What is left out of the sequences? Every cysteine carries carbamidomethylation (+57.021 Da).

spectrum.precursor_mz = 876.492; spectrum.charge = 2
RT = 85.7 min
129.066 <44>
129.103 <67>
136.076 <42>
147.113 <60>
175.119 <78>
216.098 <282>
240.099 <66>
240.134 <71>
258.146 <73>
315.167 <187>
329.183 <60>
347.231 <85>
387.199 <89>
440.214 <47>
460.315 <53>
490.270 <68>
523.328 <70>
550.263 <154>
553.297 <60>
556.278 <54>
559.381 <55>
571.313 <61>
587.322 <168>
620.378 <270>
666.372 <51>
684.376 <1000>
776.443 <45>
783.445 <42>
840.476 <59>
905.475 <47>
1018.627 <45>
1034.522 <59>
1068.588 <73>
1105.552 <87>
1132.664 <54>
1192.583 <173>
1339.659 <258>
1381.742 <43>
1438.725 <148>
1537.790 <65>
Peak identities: 147.113 is y1, 490.270 is y4, 587.322 is y5, 684.376 is y6, 783.445 is y7, 1381.742 is y13, 258.146 is b3, 571.313 is b6, 1068.588 is b11, 129.103 is y1-H2O, 523.328 is y5-CH4SO, 620.378 is y6-CH4SO, 240.134 is b3-H2O, 553.297 is b6-H2O, 329.183 is int. GSIA
Putative peptide: LGSIAEIDLGVPPPVM(ox)K (very strong)
Molecular formula: C79H134N18O24S; Calculated mass: 1750.9539 Da; Share of listed intensity explained: 48%; From protein: Serrate RNA effector molecule homolog (SRRT, Q9BXP5)

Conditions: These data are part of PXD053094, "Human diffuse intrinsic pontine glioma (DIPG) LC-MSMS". Biological source: Homo sapiens. The sample: material: anti-Flag immunoprecipitate from whole-cell lysate; extract: Flag affinity pull-down, SDS-PAGE gel bands. Digestion was done with trypsin. The measurements used Q Exactive HF as the mass spectrometer and HCD for fragmentation.